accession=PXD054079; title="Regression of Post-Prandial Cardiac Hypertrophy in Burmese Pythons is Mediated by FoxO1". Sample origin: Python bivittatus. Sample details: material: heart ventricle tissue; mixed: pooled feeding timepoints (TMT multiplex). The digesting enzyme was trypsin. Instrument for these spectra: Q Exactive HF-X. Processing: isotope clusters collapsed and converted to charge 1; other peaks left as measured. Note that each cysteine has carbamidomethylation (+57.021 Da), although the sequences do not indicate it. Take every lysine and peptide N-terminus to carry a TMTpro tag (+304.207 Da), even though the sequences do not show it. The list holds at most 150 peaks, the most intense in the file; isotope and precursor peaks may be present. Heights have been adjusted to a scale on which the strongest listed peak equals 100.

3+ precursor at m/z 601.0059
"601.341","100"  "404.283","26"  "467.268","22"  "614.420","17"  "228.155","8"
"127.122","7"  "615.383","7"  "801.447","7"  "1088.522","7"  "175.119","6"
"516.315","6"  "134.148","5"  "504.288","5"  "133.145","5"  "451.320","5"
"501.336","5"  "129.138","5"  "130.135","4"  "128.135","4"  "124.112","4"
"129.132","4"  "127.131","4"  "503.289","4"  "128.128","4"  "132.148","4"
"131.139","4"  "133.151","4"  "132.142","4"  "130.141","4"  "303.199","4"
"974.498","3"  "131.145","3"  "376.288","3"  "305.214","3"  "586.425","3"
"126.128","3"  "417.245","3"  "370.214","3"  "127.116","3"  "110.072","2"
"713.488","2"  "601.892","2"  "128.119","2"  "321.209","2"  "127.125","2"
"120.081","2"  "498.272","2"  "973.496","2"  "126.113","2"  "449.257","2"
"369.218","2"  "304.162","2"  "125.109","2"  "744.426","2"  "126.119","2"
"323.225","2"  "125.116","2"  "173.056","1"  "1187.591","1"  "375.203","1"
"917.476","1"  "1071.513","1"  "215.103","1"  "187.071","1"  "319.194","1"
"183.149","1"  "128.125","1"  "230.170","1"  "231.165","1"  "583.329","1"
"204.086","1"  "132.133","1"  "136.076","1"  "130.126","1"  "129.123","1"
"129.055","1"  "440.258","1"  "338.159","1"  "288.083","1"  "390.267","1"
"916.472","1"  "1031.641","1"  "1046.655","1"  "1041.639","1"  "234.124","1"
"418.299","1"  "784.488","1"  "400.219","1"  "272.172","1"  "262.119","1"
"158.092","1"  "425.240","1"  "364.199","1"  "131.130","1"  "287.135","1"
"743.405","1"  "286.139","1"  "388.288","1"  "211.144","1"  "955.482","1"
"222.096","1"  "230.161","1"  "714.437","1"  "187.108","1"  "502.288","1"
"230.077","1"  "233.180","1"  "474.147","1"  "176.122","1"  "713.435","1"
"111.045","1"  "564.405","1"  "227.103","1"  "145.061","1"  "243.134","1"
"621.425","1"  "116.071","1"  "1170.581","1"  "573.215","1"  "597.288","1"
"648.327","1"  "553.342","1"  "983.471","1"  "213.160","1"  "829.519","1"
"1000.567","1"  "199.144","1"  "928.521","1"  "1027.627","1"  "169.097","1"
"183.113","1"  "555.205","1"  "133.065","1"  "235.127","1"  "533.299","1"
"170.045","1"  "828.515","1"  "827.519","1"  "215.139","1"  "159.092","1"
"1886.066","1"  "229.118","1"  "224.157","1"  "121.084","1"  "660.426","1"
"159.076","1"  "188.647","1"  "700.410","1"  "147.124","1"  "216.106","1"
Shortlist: {"VPIVDGDGEVVLER": "very strong, 99%"}
Mods: only the fixed ones; Formula: C73[13C]7H134N18[15N]2O26; Theoretical neutral mass: 1799.9954 Da; Precursor error: +0.3 ppm; Share of listed intensity explained: 46%; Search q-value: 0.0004; Protein's organism: Python bivittatus; Measured neutral mass: 1799.996 Da; Residues the ladder does not order: none
Annotated peaks: 175.119 y1 +R, 304.162 y2 +E, 417.245 y3 +L, 516.315 y4 +V, 615.383 y5 +V, 744.426 y6 +E, 801.447 y7 +G, 916.472 y8 +D, 973.496 y9 +G, 1088.522 y10 +D, 1187.591 y11 +V, 404.283 b1 +V, 501.336 b2 +P, 614.420 b3 +I, 713.488 b4 +V, 828.515 b5 +D, 1000.567 b7 +GD, 158.092 y1-NH3, 287.135 y2-NH3, 400.219 y3-NH3, 364.199 y6-NH3^2, 955.482 y9-H2O, 376.288 a1, 586.425 a3, 145.061 int. DG-CO, 159.076 int. GE-CO, 173.056 int. DG, 183.149 int. PI-CO, 187.071 int. GE, 187.108 int. VD-CO, 199.144 int. VV, 211.144 int. PI, 213.160 int. IV, 215.103 int. VD, 215.139 int. LE-CO, 229.118 int. EV, 230.077 int. GDG, 243.134 int. LE, 286.139 int. GEV, 288.083 int. DGD, 425.240 int. PIVD, 597.288 int. PIVDGD, 305.214 whole tag, 126.119 tag reporter, 126.128 tag reporter, 127.122 tag reporter, 127.125 tag reporter, 127.131 tag reporter, 128.125 tag reporter, 128.128 tag reporter, 128.135 tag reporter, 129.132 tag reporter, 129.138 tag reporter, 130.135 tag reporter, 130.141 tag reporter, 131.139 tag reporter, 131.145 tag reporter, 132.142 tag reporter, 132.148 tag reporter, 133.145 tag reporter, 133.151 tag reporter, 134.148 tag reporter, 176.122 y1 13C, 216.106 int. VD 13C